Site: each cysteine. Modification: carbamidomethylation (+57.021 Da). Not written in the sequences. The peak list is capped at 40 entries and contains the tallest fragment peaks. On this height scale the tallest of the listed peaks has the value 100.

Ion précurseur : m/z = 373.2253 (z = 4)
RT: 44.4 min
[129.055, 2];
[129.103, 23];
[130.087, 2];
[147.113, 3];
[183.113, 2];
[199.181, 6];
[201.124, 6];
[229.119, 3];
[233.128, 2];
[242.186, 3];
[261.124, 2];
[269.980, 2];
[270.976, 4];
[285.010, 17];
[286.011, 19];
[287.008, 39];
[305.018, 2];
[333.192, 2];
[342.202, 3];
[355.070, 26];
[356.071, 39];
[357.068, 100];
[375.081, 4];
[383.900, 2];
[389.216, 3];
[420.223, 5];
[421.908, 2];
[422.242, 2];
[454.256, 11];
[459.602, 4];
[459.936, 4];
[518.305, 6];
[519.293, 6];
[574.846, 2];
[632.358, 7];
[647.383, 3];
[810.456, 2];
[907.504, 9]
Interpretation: LLDLKPYKVSWK 99%
Modified residues: none
Monoisotopic mass: 1488.8704 Da
Mass error: +1.1 ppm
Stretches of unproven order: none
Marked peaks:
129.103,y1-H2O
130.087,y1-NH3
147.113,y1
199.181,a2
333.192,y2
342.202,b3
420.223,y3
421.908,y10+++
422.242,y10+++ isotope
454.256,y7++
459.602,y11+++
459.936,y11+++ isotope
518.305,y8++
519.293,y4
574.846,y9++
632.358,y10++
647.383,y5
810.456,y6
907.504,y7

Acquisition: Sample: Homo sapiens. Digestion: trypsin. The method of fragmentation was HCD.